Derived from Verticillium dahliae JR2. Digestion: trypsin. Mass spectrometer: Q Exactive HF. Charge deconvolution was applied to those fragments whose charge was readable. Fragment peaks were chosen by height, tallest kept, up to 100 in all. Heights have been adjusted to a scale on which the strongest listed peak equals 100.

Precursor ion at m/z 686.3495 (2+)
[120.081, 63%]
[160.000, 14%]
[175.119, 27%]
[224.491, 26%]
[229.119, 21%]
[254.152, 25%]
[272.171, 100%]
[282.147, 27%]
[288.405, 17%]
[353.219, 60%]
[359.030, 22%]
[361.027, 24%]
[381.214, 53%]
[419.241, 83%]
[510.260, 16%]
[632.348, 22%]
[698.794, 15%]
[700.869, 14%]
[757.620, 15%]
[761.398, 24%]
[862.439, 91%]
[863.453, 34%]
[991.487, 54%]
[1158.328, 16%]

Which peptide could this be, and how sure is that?
[-17.0265]-QAVVETENVFPR - very high

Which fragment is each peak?
| m/z | ion |
|---|---|
| 272.171 | y2 |
| 862.439 | y7 |
| 419.241 | y3 |
| 120.081 | immonium F |
| 353.219 | a4 |
| 991.487 | y8 |
| 381.214 | b4 |
| 282.147 | b3 |
| 175.119 | y1 |
| 254.152 | a3 |
| 761.398 | y6 |
| 632.348 | y5 |
| 229.119 | int. VE |
| 510.260 | b5 |

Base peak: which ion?
The peak at m/z 272.171 comes from y2, that is, the last 2 residues (PR), charge 1+.

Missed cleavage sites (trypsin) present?
Missed cleavages: none.

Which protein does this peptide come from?
Tubulin-specific chaperone A (BJF96_g4871, A0AA45ALJ1), residues 62 to 73; the same sequence is also encoded elsewhere (other genes: 1).